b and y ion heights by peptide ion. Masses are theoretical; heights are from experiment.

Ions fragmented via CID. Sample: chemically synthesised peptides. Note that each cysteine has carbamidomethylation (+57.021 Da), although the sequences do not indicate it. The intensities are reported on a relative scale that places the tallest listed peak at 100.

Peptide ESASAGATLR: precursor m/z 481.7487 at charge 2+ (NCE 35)
#1 175.119; 13 y1
#2 217.082; 2 b2
#3 259.158; 1 y5 2+
#4 288.119; 13 b3
#5 288.203; 13 y2
#6 294.677; 2 y6 2+
#7 338.193; 2 y7 2+
#8 373.711; 8 y8 2+
#9 375.151; 4 b4
#10 389.251; 24 y3
#11 417.227; 3 y9 2+
#12 446.188; 19 b5
#13 460.288; 18 y4
#14 503.210; 1 b6
#15 517.309; 100 y5
#16 574.247; 2 b7
#17 588.346; 21 y6
#18 675.294; 21 b8
#19 675.378; 21 y7
#20 746.416; 5 y8
#21 788.378; 4 b9
#22 833.448; 1 y9

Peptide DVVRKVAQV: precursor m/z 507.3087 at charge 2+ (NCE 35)
#1 215.103; 30 b2
#2 246.145; 12 y2
#3 314.171; 5 b3
#4 317.182; 11 y3
#5 349.221; 1 b6 2+
#6 350.727; 4 y6 2+
#7 384.740; 8 b7 2+
#8 400.261; 32 y7 2+
#9 416.250; 2 y4
#10 448.769; 34 b8 2+
#11 449.795; 100 y8 2+
#12 470.272; 15 b4
#13 544.345; 8 y5
#14 598.367; 19 b5
#15 697.436; 60 b6
#16 700.446; 10 y6
#17 768.473; 55 b7
#18 799.515; 14 y7
#19 896.531; 2 b8
#20 898.583; 1 y8

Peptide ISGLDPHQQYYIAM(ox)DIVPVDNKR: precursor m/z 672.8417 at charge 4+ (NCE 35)
#1 201.123; 2 b2
#2 211.122; 1 y5 3+
#3 243.473; 1 y6 3+
#4 258.145; 1 b3
#5 276.496; 1 y7 3+
#6 303.214; 1 y2
#7 314.191; 1 y8 3+
#8 316.180; 1 y5 2+
#9 364.706; 3 y6 2+
#10 371.229; 1 b4
#11 401.545; 1 y10 3+
#12 414.240; 2 y7 2+
#13 417.257; 1 y3
#14 424.717; 1 b8 2+
#15 425.224; 1 y11 3+
#16 470.782; 1 y8 2+
#17 486.256; 18 b5
#18 517.273; 1 y13 3+
#19 528.296; 1 y9 2+
#20 532.284; 1 y4
#21 570.278; 1 b10 2+
#22 571.627; 1 y14 3+
#23 583.309; 2 b6
#24 601.814; 3 y10 2+
#25 614.314; 1 y15 3+
#26 631.352; 1 y5
#27 637.332; 5 y11 2+
#28 651.809; 4 b11 2+
#29 693.874; 1 y12 2+
#30 702.686; 4 y17 3+
#31 708.351; 2 b12 2+
#32 720.367; 1 b7
#33 728.405; 7 y6
#34 735.037; 100 y18 3+
#35 773.379; 7 y19 3+
#36 775.406; 2 y13 2+
#37 811.074; 2 y20 3+
#38 817.388; 1 b14 2+
#39 827.473; 3 y7
#40 838.749; 2 b22 3+
#41 848.426; 1 b8
#42 856.937; 3 y14 2+
#43 859.092; 32 y22 3+
#44 874.901; 6 b15 2+
#45 920.967; 1 y15 2+
#46 931.443; 3 b16 2+
#47 940.557; 1 y8
#48 976.485; 1 b9
#49 980.977; 1 b17 2+
#50 984.996; 2 y16 2+
#51 1029.504; 1 b18 2+
#52 1053.526; 1 y17 2+
#53 1055.584; 1 y9
#54 1102.052; 1 y18 2+
#55 1136.551; 1 b20 2+
#56 1159.565; 1 y19 2+
#57 1273.657; 1 y11
#58 1302.611; 1 b11
#59 1415.695; 1 b12

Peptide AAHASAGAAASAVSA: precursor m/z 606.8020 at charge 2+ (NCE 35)
#1 177.087; 2 y2
#2 276.155; 3 y3
#3 280.140; 1 b3
#4 319.156; 1 b8 2+
#5 347.193; 4 y4
#6 351.178; 1 b4
#7 354.675; 2 b9 2+
#8 390.193; 2 b10 2+
#9 434.225; 4 y5
#10 438.210; 2 b5
#11 469.228; 13 b12 2+
#12 505.262; 13 y6
#13 509.247; 4 b6
#14 518.762; 57 b13 2+
#15 562.278; 100 b14 2+
#16 566.268; 11 b7
#17 571.283; 34 y14 2+
#18 576.299; 37 y7
#19 637.305; 8 b8
#20 647.336; 2 y8
#21 704.357; 1 y9
#22 708.342; 8 b9
#23 775.394; 2 y10
#24 779.379; 9 b10
#25 862.427; 1 y11
#26 866.411; 5 b11
#27 937.449; 4 b12
#28 1036.517; 9 b13
#29 1070.522; 1 y13
#30 1123.549; 1 b14
#31 1141.560; 1 y14

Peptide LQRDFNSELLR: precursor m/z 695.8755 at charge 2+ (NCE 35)
#1 242.150; 9 b2
#2 288.203; 6 y2
#3 366.206; 5 y6 2+
#4 387.698; 1 b6 2+
#5 398.251; 18 b3
#6 401.287; 49 y3
#7 431.214; 2 b7 2+
#8 495.736; 5 b8 2+
#9 497.254; 1 y8 2+
#10 513.278; 68 b4
#11 530.330; 13 y4
#12 552.278; 5 b9 2+
#13 575.304; 24 y9 2+
#14 608.820; 2 b10 2+
#15 617.362; 25 y5
#16 639.333; 11 y10 2+
#17 660.346; 8 b5
#18 731.405; 18 y6
#19 774.389; 16 b6
#20 861.421; 14 b7
#21 878.473; 100 y7
#22 990.464; 95 b8
#23 993.500; 75 y8
#24 1103.548; 46 b9
#25 1149.601; 1 y9
#26 1216.632; 69 b10

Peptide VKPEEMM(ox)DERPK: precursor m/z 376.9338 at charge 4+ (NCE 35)
#1 134.094; 1 y3 3+
#2 147.113; 2 y1
#3 163.115; 1 b3 2+
#4 200.637; 2 y3 2+
#5 215.450; 11 y5 3+
#6 228.171; 13 b2
#7 244.166; 3 y2
#8 264.462; 1 y6 3+
#9 265.158; 92 y4 2+
#10 292.158; 3 b5 2+
#11 308.142; 4 y7 3+
#12 322.672; 3 y5 2+
#13 325.223; 1 b3
#14 351.156; 1 y8 3+
#15 357.678; 2 b6 2+
#16 394.171; 1 y9 3+
#17 396.189; 14 y6 2+
#18 400.267; 2 y3
#19 421.190; 4 b10 3+
#20 426.522; 50 y10 3+
#21 431.196; 7 b7 2+
#22 453.541; 1 b11 3+
#23 454.266; 1 b4
#24 461.710; 24 y7 2+
#25 469.220; 100 y11 3+
#26 488.709; 29 b8 2+
#27 526.231; 7 y8 2+
#28 529.309; 1 y4
#29 583.309; 4 b5
#30 590.752; 2 y9 2+
#31 631.281; 1 b10 2+
#32 639.279; 5 y10 2+
#33 644.336; 2 y5
#34 703.326; 1 y11 2+
#35 714.349; 1 b6
#36 791.372; 1 y6
#37 861.384; 1 b7
#38 976.411; 1 b8

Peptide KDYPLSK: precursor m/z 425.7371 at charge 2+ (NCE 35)
#1 147.113; 8 y1
#2 234.145; 12 y2
#3 244.129; 7 b2
#4 304.176; 2 y5 2+
#5 309.168; 2 b5 2+
#6 347.229; 4 y3
#7 352.684; 5 b6 2+
#8 407.193; 15 b3
#9 444.282; 19 y4
#10 504.245; 2 b4
#11 607.345; 37 y5
#12 617.329; 9 b5
#13 704.361; 15 b6
#14 722.372; 100 y6

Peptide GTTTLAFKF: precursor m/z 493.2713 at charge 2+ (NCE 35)
#1 159.076; 2 b2
#2 166.086; 45 y1
#3 260.124; 1 b3
#4 294.181; 27 y2
#5 313.189; 1 y5 2+
#6 361.172; 3 b4
#7 363.713; 1 y6 2+
#8 410.732; 38 b8 2+
#9 414.237; 9 y7 2+
#10 441.250; 19 y3
#11 464.761; 1 y8 2+
#12 474.256; 24 b5
#13 512.287; 45 y4
#14 545.293; 17 b6
#15 625.371; 11 y5
#16 692.361; 40 b7
#17 726.419; 9 y6
#18 820.456; 100 b8
#19 827.466; 11 y7

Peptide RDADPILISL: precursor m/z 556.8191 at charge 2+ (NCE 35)
#1 219.134; 42 y2
#2 272.135; 1 b2
#3 278.130; 1 b5 2+
#4 332.218; 12 y3
#5 334.672; 1 b6 2+
#6 343.172; 1 b3
#7 391.214; 22 b7 2+
#8 445.302; 5 y4
#9 447.756; 95 b8 2+
#10 458.199; 3 b4
#11 491.272; 86 b9 2+
#12 555.252; 1 b5
#13 655.439; 3 y6
#14 668.336; 12 b6
#15 770.466; 1 y7
#16 781.420; 50 b7
#17 841.503; 1 y8
#18 894.504; 100 b8
#19 956.530; 1 y9
#20 981.536; 2 b9

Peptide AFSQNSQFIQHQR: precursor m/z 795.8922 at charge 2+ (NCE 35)
#1 303.178; 18 y2
#2 306.145; 2 b3
#3 414.727; 2 y6 2+
#4 434.203; 2 b4
#5 440.236; 49 y3
#6 522.273; 2 y8 2+
#7 548.246; 10 b5
#8 568.295; 100 y4
#9 579.294; 12 y9 2+
#10 635.278; 8 b6
#11 643.323; 9 y10 2+
#12 644.807; 1 b11 2+
#13 681.379; 52 y5
#14 686.839; 94 y11 2+
#15 708.836; 2 b12 2+
#16 760.374; 15 y12 2+
#17 763.337; 11 b7
#18 828.448; 57 y6
#19 910.405; 9 b8
#20 956.506; 36 y7
#21 1023.489; 17 b9
#22 1043.538; 50 y8
#23 1151.548; 9 b10
#24 1157.581; 36 y9
#25 1285.640; 6 y10
#26 1288.607; 24 b11
#27 1372.672; 4 y11
#28 1416.666; 21 b12

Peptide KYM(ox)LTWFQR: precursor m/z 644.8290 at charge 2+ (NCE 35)
#1 292.166; 4 b2
#2 303.178; 2 y2
#3 327.170; 1 b5 2+
#4 369.190; 2 y5 2+
#5 420.210; 1 b6 2+
#6 439.201; 4 b3
#7 450.246; 11 y3
#8 499.250; 4 y7 2+
#9 552.285; 9 b4
#10 557.773; 4 b8 2+
#11 580.781; 8 y8 2+
#12 636.325; 100 y4
#13 653.333; 2 b5
#14 737.373; 18 y5
#15 839.412; 5 b6
#16 850.457; 21 y6
#17 986.480; 3 b7
#18 997.492; 24 y7
#19 1114.539; 6 b8
#20 1160.556; 30 y8

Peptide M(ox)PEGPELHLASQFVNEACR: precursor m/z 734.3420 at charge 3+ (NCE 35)
#1 245.095; 8 b2
#2 268.118; 3 y4 2+
#3 325.140; 2 y5 2+
#4 335.150; 9 y2
#5 374.138; 11 b3
#6 406.187; 16 y3
#7 431.159; 8 b4
#8 448.208; 4 y7 2+
#9 454.203; 38 b8 2+
#10 510.745; 30 b9 2+
#11 512.237; 9 y8 2+
#12 528.212; 5 b5
#13 535.229; 19 y4
#14 546.263; 36 b10 2+
#15 555.753; 7 y9 2+
#16 589.779; 16 b11 2+
#17 591.272; 6 y10 2+
#18 647.814; 13 y11 2+
#19 649.272; 81 y5
#20 653.808; 31 b12 2+
#21 657.255; 32 b6
#22 716.344; 75 y12 2+
#23 727.343; 4 b13 2+
#24 748.341; 60 y6
#25 770.339; 11 b7
#26 772.886; 27 y13 2+
#27 776.877; 23 b14 2+
#28 833.898; 8 b15 2+
#29 837.407; 3 y14 2+
#30 885.933; 38 y15 2+
#31 895.409; 57 y7
#32 898.420; 19 b16 2+
#33 907.398; 16 b8
#34 914.444; 81 y16 2+
#35 933.938; 10 b17 2+
#36 978.965; 100 y17 2+
#37 1013.953; 10 b18 2+
#38 1020.482; 8 b9
#39 1023.468; 19 y8
#40 1027.492; 33 y18 2+
#41 1091.519; 5 b10
#42 1110.500; 34 y9
#43 1178.551; 3 b11
#44 1181.537; 26 y10
#45 1294.621; 11 y11
#46 1306.610; 2 b12
#47 1431.680; 1 y12
#48 1453.678; 1 b13
#49 1552.746; 1 b14